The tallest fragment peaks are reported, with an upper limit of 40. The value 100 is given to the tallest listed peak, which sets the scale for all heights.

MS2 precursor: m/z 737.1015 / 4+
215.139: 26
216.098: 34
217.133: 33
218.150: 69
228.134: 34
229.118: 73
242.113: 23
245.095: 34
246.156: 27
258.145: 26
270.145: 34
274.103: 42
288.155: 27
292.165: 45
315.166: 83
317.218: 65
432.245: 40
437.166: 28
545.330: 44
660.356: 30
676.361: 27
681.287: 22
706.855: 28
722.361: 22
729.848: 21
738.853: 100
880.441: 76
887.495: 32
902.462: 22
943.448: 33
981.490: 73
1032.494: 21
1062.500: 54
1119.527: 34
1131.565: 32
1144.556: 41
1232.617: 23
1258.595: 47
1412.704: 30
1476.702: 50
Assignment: VGTTGDYKPFSSFDGKNYTGYDIDVAK (90%)
Monoisotopic mass: 2944.3767 Da
Matched intensity: 42%
Cleavages seen: 12 of 26
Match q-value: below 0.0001
Species: Aliivibrio salmonicida
Stretches of unproven order: V1-T3, T4-K8, P9-D14, G15-K16, G20-Y21, A26-K27
Peak annotations: 218.15 y2, 258.15 b3, 274.10 int(TGD), 317.22 y3, 432.25 y4, 437.17 int(TGDY), 545.33 y5, 660.36 y6, 681.29 int(PFSSFD), 722.36 y13^2+, 880.44 y8, 981.49 y9, 1062.50 y19^2+, 1144.56 y10, 1258.60 y11

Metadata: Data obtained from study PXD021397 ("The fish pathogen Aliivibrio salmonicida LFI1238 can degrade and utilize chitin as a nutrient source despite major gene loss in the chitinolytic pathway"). Sample from Aliivibrio salmonicida LFI1238. Sample conditions: strain: LFI1238; medium: minimal medium with 1% beta-chitin as sole carbon source; time: mid-exponential phase. Proteins were digested with trypsin. Instrument used: Q Exactive. Fragmentation used: HCD.